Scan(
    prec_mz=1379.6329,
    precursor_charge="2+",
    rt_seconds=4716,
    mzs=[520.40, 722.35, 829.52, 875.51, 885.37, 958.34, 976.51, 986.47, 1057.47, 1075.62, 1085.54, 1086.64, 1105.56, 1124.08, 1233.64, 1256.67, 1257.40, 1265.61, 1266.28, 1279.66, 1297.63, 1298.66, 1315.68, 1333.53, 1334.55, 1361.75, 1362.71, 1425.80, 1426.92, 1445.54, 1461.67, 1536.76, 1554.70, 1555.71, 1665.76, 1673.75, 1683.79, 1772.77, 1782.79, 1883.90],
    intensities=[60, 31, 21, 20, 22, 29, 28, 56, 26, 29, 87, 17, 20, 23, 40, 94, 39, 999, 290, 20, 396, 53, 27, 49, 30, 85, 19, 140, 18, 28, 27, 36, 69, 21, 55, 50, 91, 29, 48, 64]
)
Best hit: IDPSVTMMTVEEKPDVTYSDVGGC[Carbamidomethyl]K, probability 0.99
Mods: carbamidomethylation on C24 | Formula: C116H188N28O43S3 | Calculated monoisotopic mass: 2757.2547 Da | Precursor mass error: -1.3 ppm | Share of listed intensity explained: 84% | Protein match: 26S proteasome regulatory subunit 7 homolog (RPT1, P33299) | Protein positions: 191-215
Marked peaks:
m/z 1265.61: y23^2+
m/z 1297.63: y12
m/z 1425.80: y13
m/z 1256.67: y23-H2O^2+
m/z 1683.79: y15
m/z 1085.54: y10
m/z 1554.70: y14
m/z 1883.90: y17
m/z 520.40: y5
m/z 986.47: y9
m/z 1665.76: y15-H2O
m/z 1298.66: y12 M+1
m/z 1673.75: b15
m/z 1333.53: b12
m/z 1782.79: y16
m/z 1536.76: y14-H2O
m/z 722.35: y7
m/z 1334.55: b12 M+1
m/z 1075.62: b10
m/z 1772.77: b16
m/z 958.34: b9-H2O
m/z 976.51: b9
m/z 1315.68: b12-H2O
m/z 1461.67: b13
m/z 1057.47: b10-H2O
m/z 1124.08: y20^2+
m/z 885.37: y8
m/z 1555.71: y14 M+1
m/z 1279.66: y12-H2O
m/z 875.51: b8
m/z 1426.92: y13 M+1
m/z 1086.64: y10 M+1

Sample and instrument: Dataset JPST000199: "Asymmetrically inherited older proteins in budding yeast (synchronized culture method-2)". The sample analysed here came from Saccharomyces cerevisiae. Sample details: run type: fraction series; material: mother cells; time: one synchronized cell cycle from virgin G1 cells; fraction: 2. The sample was digested using trypsin. Instrument = LTQ Orbitrap. Low-resolution MS/MS; allow 0.5 m/z on fragment masses.